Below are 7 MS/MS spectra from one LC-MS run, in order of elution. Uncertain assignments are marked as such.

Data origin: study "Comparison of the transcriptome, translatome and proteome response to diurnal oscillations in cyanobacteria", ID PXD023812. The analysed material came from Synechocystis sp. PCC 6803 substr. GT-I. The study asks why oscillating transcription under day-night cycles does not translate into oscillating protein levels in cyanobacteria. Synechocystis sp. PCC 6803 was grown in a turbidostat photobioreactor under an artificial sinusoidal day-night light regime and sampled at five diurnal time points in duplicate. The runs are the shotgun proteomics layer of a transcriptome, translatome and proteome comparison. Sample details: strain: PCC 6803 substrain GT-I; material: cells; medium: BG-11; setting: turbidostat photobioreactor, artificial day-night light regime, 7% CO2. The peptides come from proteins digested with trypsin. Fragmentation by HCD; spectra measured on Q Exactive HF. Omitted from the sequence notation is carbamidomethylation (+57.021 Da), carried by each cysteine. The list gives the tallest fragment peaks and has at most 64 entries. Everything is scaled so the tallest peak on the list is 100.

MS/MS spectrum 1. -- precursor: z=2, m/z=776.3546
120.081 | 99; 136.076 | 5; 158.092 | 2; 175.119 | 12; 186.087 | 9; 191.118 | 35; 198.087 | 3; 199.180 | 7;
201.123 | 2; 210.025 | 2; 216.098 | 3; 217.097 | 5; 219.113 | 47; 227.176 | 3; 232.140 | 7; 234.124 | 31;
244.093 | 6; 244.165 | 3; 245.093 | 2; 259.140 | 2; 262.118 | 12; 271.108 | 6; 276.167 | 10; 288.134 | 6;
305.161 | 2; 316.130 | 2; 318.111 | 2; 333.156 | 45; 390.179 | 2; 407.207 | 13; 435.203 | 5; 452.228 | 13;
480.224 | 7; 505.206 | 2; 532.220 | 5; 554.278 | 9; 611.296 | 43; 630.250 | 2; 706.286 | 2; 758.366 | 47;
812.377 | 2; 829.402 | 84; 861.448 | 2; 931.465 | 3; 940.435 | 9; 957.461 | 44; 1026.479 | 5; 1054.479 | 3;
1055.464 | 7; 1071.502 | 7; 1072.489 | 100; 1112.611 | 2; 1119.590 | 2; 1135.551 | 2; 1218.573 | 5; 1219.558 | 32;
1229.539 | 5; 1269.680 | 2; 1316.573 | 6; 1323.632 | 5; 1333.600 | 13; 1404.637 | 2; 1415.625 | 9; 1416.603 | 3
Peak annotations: 175.119 [y1+]; 276.167 [y2+]; 407.207 [y3+]; 554.278 [y4+]; 611.296 [y5+]; 758.366 [y6+]; 829.402 [y7+]; 957.461 [y8+]; 1072.489 [y9+]; 1219.558 [y10+]; 1333.600 [y11+]; 1404.637 [y12+]; 219.113 [b2+]; 333.156 [b3+]; 480.224 [b4+]; 158.092 [y1-NH3+]; 259.140 [y2-NH3+]; 390.179 [y3-NH3+]; 812.377 [y7-NH3+]; 940.435 [y8-NH3+]; 1054.479 [y9-H2O+]; 1055.464 [y9-NH3+]; 1316.573 [y11-NH3+]; 316.130 [b3-NH3+]; 706.286 [b6-NH3+]; 191.118 [a2+]; 305.161 [a3+]; 452.228 [a4+]; 186.087 [internal AN]; 216.098 [internal N[+0.9840]Q-CO]; 234.124 [internal NF-CO]; 244.093 [internal N[+0.9840]Q]; 262.118 [internal NF]; 505.206 [internal NFN[+0.9840]Q]; 120.081 [imm. F]
Proposed peptide: FANFN[+0.9840]QAFGFMTR
Estimated probability: 0.99
Explained intensity: 86%
Organism: Synechocystis sp.
Residues whose order the peaks leave open: none

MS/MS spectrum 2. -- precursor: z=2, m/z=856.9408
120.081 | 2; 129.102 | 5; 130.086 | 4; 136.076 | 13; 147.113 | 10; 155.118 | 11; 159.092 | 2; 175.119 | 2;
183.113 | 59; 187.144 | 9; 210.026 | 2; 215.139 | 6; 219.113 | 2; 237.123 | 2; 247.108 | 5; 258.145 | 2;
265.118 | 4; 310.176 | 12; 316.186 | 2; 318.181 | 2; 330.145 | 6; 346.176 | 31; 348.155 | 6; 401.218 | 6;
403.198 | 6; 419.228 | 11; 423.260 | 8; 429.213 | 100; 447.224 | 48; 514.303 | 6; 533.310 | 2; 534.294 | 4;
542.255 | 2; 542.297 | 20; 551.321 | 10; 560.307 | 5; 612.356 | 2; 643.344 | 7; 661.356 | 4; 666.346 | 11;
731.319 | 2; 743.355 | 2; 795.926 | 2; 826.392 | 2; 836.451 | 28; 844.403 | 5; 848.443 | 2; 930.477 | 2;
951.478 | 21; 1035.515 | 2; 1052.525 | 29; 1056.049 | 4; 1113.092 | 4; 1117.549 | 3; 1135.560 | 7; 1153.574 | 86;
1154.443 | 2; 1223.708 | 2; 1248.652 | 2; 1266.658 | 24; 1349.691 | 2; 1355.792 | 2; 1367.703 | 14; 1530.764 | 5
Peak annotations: 147.113 [y1+]; 310.176 [y2+]; 423.260 [y3+]; 551.321 [y4+]; 666.346 [y5+]; 836.451 [y7+]; 951.478 [y8+]; 1052.525 [y9+]; 1153.574 [y10+]; 1266.658 [y11+]; 1367.703 [y12+]; 1530.764 [y13+]; 183.113 [b2+]; 346.176 [b3+]; 447.224 [b4+]; 560.307 [b5+]; 661.356 [b6+]; 129.102 [y1-H2O+]; 130.086 [y1-NH3+]; 533.310 [y4-H2O+]; 534.294 [y4-NH3+]; 1135.560 [y10-H2O+]; 1248.652 [y11-H2O+]; 1349.691 [y12-H2O+]; 429.213 [b4-H2O+]; 542.297 [b5-H2O+]; 643.344 [b6-H2O+]; 155.118 [a2+]; 318.181 [a3+]; 419.228 [a4+]; 187.144 [internal TI-CO]; 215.139 [internal TI]; 237.123 [internal YT-CO]; 247.108 [internal YT-H2O]; 265.118 [internal YT]; 316.186 [internal TIT]; 136.076 [imm. Y]
Proposed peptide: [+26.0157]-VGYTITTDGLDQLYK
Estimated probability: 0.90
Explained intensity: 89%
Organism: Synechocystis sp.
Residues whose order the peaks leave open: V1-G2, G9-L10

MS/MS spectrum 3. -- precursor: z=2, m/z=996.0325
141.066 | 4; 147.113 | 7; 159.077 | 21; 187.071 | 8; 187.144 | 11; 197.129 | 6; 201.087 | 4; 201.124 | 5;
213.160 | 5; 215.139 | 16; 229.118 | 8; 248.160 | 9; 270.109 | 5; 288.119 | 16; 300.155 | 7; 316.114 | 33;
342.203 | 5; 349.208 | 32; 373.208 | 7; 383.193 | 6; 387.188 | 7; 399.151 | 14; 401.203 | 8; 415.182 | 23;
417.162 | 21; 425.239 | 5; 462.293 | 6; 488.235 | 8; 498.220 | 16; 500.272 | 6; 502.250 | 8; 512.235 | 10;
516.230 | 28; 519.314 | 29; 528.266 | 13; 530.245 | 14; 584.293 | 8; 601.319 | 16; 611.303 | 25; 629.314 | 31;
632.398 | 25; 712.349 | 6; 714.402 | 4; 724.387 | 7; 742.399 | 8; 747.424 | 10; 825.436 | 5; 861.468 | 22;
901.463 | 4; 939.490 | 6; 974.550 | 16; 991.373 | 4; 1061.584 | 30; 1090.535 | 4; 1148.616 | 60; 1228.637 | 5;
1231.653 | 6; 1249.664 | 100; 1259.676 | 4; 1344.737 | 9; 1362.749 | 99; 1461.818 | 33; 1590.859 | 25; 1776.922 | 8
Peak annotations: 147.113 [y1+]; 248.160 [y2+]; 349.208 [y3+]; 462.293 [y4+]; 519.314 [y5+]; 632.398 [y6+]; 747.424 [y7+]; 861.468 [y8+]; 974.550 [y9+]; 1061.584 [y10+]; 1148.616 [y11+]; 1249.664 [y12+]; 1362.749 [y13+]; 1461.818 [y14+]; 1590.859 [y15+]; 1776.922 [y17+]; 939.490 [y18++]; 215.139 [b2+]; 401.203 [b4+]; 530.245 [b5+]; 629.314 [b6+]; 742.399 [b7+]; 1231.653 [y12-H2O+]; 1344.737 [y13-H2O+]; 197.129 [b2-H2O+]; 383.193 [b4-H2O+]; 512.235 [b5-H2O+]; 611.303 [b6-H2O+]; 724.387 [b7-H2O+]; 825.436 [b8-H2O+]; 187.144 [a2+]; 373.208 [a4+]; 502.250 [a5+]; 601.319 [a6+]; 714.402 [a7+]; 159.077 [internal N[+0.9840]A-CO]; 187.071 [internal N[+0.9840]A]; 201.087 [internal AE]; 201.124 [internal SL]; 213.160 [internal VL]; 229.118 [internal EV]; 270.109 [internal TN[+0.9840]A-H2O]; 288.119 [internal TN[+0.9840]A]; 300.155 [internal AEV]; 316.114 [internal N[+0.9840]AE]; 342.203 [internal EVL]; 415.182 [internal N[+0.9840]AEV]; 417.162 [internal TN[+0.9840]AE]
Proposed peptide: ITN[+0.9840]AEVLTSSLNDLGITTK
Estimated probability: 0.98
Explained intensity: 86%
Organism: Synechocystis sp.
Residues whose order the peaks leave open: N3-A4

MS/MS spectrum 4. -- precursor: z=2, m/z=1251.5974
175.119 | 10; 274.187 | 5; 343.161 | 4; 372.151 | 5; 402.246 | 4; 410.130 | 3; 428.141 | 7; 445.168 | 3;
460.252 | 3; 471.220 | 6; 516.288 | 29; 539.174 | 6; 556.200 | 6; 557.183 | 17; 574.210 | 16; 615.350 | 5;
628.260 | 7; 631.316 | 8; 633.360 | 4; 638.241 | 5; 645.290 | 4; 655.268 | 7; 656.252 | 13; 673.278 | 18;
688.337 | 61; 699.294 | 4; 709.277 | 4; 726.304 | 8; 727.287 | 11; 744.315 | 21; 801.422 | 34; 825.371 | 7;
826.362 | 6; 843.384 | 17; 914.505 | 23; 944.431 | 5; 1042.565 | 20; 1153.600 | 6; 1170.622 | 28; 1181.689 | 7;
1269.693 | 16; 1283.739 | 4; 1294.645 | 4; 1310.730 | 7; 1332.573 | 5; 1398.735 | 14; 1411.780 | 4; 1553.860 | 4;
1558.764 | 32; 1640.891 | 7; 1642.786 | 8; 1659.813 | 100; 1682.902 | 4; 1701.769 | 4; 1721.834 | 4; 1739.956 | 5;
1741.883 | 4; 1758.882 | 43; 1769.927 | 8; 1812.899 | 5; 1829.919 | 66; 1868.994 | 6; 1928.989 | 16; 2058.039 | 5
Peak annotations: 175.119 [y1+]; 274.187 [y2+]; 402.246 [y3+]; 516.288 [y4+]; 631.316 [y5+]; 688.337 [y6+]; 801.422 [y7+]; 914.505 [y8+]; 1042.565 [y9+]; 1170.622 [y10+]; 1269.693 [y11+]; 1398.735 [y12+]; 1558.764 [y13+]; 1659.813 [y14+]; 1758.882 [y15+]; 1829.919 [y16+]; 1928.989 [y17+]; 2058.039 [y18+]; 445.168 [b5+]; 574.210 [b6+]; 673.278 [b7+]; 744.315 [b8+]; 843.384 [b9+]; 944.431 [b10+]; 1332.573 [b13+]; 1701.769 [b16+]; 1153.600 [y10-NH3+]; 1642.786 [y14-NH3+]; 1812.899 [y16-NH3+]; 428.141 [b5-NH3+]; 556.200 [b6-H2O+]; 557.183 [b6-NH3+]; 655.268 [b7-H2O+]; 656.252 [b7-NH3+]; 726.304 [b8-H2O+]; 727.287 [b8-NH3+]; 825.371 [b9-H2O+]; 826.362 [b9-NH3+]
Proposed peptide: NSAGN[+0.9840]EVAVTCEVQQLLGDNQVR
Estimated probability: 0.60
Alternative assignments: N[+0.9840]SAGNEVAVTCEVQQLLGDNQVR - 0.30
Organism: Synechocystis sp.

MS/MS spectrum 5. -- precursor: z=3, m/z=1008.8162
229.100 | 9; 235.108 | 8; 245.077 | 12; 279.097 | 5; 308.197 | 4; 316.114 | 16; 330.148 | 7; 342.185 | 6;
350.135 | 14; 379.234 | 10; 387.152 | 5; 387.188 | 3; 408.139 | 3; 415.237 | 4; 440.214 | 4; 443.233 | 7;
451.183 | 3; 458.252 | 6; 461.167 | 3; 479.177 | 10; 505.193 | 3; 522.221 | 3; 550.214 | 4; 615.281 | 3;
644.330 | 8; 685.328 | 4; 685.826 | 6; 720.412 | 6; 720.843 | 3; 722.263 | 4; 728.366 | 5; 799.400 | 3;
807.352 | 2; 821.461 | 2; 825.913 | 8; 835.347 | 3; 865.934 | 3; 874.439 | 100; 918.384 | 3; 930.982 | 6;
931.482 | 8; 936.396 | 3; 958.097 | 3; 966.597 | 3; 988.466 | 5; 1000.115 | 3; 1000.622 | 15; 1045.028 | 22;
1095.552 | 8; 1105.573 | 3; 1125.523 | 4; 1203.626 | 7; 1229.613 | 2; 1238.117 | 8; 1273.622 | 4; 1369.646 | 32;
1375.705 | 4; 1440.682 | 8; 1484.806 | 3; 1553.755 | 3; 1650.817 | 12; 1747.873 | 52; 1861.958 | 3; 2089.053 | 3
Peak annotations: 458.252 [y3+]; 644.330 [y4+]; 387.188 [y5++]; 988.466 [y7+]; 1125.523 [y8+]; 1369.646 [y10+]; 685.328 [y10++]; 1440.682 [y11+]; 720.843 [y11++]; 1553.755 [y12+]; 1650.817 [y13+]; 825.913 [y13++]; 1747.873 [y14+]; 874.439 [y14++]; 930.982 [y15++]; 2089.053 [y17+]; 1045.028 [y17++]; 1095.552 [y18++]; 1238.117 [y21++]; 235.108 [b2+]; 350.135 [b3+]; 479.177 [b4+]; 550.214 [b5+]; 722.263 [b7+]; 835.347 [b8+]; 936.396 [b9+]; 865.934 [y14-NH3++]; 1229.613 [y21-NH3++]; 461.167 [b4-H2O+]; 918.384 [b9-H2O+]; 451.183 [a4+]; 522.221 [a5+]; 807.352 [a8+]; 229.100 [internal PM]; 245.077 [internal DE]; 279.097 [internal YD]; 308.197 [internal LPP]; 316.114 [internal DEA]; 330.148 [internal TPM]; 342.185 [internal PML]; 379.234 [internal PPLA]; 408.139 [internal YDE]; 443.233 [internal ITPM]; 685.826 [y10++ iso1]; 931.482 [y15++ iso1]
Proposed peptide: AYDEAN[+0.9840]GITPMLPPLAPFHSQEWPWR
Estimated probability: 0.95
Explained intensity: 85%
Organism: Synechocystis sp.
Residues whose order the peaks leave open: A1-Y2, N6-G7, P10-M11, P17-F18, S20-Q21, P24-R26

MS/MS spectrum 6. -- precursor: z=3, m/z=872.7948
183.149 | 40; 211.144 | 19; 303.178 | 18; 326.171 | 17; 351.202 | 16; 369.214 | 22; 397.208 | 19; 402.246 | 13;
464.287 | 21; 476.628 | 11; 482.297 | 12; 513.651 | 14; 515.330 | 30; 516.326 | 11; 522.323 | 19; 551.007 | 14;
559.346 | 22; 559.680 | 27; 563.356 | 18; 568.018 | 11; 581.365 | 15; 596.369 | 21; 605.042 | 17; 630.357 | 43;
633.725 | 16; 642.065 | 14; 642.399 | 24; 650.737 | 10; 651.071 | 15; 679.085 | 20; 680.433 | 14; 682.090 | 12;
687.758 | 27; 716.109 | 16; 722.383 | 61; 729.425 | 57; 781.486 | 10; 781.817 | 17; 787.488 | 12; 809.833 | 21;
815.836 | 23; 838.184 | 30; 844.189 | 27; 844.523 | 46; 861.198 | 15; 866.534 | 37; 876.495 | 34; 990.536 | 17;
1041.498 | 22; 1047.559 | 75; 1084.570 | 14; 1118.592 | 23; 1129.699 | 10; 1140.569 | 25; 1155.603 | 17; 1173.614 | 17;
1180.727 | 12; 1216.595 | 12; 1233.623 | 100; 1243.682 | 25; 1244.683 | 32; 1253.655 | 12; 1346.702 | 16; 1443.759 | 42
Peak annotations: 303.178 [y2+]; 402.246 [y3+]; 515.330 [y4+]; 630.357 [y5+]; 729.425 [y6+]; 876.495 [y7+]; 990.536 [y8+]; 1047.559 [y9+]; 1118.592 [y10+]; 1233.623 [y11+]; 1346.702 [y12+]; 1443.759 [y13+]; 722.383 [y13++]; 369.214 [b4+]; 482.297 [b5+]; 581.365 [b6+]; 680.433 [b7+]; 1173.614 [b12+]; 1216.595 [y11-NH3+]; 351.202 [b4-H2O+]; 464.287 [b5-H2O+]; 563.356 [b6-H2O+]; 1084.570 [b11-H2O+]; 1155.603 [b12-H2O+]; 183.149 [internal PL-CO]; 211.144 [internal PL]; 326.171 [internal PIN[+0.9840]]; 397.208 [internal APIN[+0.9840]]
Proposed peptide: GPLTIVVDGYSAPIN[+0.9840]AGNFVDLVQR
Estimated probability: 0.40

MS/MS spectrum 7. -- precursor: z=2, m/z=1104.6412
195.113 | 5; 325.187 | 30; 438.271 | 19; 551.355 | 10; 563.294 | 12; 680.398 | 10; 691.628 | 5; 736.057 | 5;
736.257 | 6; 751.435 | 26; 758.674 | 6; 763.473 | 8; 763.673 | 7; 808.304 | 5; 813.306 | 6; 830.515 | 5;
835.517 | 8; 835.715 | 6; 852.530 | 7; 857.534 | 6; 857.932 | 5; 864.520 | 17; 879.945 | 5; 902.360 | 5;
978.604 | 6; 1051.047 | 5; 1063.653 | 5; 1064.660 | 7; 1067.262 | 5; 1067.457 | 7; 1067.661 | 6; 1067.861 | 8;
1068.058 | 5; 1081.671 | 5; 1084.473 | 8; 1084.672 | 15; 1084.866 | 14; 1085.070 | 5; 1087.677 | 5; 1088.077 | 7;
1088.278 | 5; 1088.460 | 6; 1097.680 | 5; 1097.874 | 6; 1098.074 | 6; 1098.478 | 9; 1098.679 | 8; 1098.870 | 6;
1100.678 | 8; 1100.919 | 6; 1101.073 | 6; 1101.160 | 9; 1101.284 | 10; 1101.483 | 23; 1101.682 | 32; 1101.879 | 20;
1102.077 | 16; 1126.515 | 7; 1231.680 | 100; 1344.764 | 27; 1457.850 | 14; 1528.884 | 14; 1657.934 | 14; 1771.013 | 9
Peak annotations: 1231.680 [y10+]; 1344.764 [y11+]; 1457.850 [y12+]; 1528.884 [y13+]; 1657.934 [y14+]; 1771.013 [y15+]; 325.187 [b3+]; 438.271 [b4+]; 551.355 [b5+]; 680.398 [b6+]; 751.435 [b7+]; 864.520 [b8+]
Proposed peptide: PVQILEALLPLYNTNQLLR
Estimated probability: 0.90
Explained intensity: 41%
Organism: Synechocystis sp.
Residues whose order the peaks leave open: P1-Q3, P10-R19